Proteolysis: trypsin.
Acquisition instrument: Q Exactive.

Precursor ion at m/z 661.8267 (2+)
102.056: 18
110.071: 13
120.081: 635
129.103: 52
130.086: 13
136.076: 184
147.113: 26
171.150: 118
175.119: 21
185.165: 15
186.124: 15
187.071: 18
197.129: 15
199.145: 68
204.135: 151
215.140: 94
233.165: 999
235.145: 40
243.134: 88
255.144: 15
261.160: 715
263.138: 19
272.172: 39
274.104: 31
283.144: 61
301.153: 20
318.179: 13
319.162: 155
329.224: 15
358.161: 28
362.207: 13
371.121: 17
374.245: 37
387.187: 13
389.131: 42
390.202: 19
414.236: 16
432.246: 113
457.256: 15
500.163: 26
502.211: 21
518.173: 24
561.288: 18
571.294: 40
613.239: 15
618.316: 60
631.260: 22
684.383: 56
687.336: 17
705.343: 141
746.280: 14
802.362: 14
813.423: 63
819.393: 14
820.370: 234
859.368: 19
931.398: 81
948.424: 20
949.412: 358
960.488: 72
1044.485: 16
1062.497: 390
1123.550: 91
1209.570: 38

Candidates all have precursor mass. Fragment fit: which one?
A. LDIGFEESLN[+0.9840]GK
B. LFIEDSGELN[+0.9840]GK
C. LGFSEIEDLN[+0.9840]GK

LFIEDSGELN[+0.9840]GK, listed as B. b and y ions that find a matching peak: 5 for A, 13 for B and 6 for C.

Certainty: high, 99%
Ions assigned: {"102.056": "immonium E", "120.081": "immonium F", "129.103": "y1-18", "130.086": "y1-17", "147.113": "y1", "186.124": "y2-18", "187.071": "int. GE", "204.135": "y2", "215.140": "int. IE-28", "233.165": "a2", "243.134": "int. IE", "261.160": "b2", "274.104": "int. SGE", "301.153": "y3-18", "319.162": "y3", "358.161": "int. IED", "374.245": "b3", "387.187": "int. SGEL", "389.131": "int. EDSG", "390.202": "int. FIE", "414.236": "y4-18", "432.246": "y4", "561.288": "y5", "618.316": "b5", "687.336": "b6-18", "705.343": "b6", "802.362": "y8-18", "820.370": "y8", "931.398": "y9-18", "949.412": "y9", "1044.485": "y10-18", "1062.497": "y10", "1209.570": "y11"}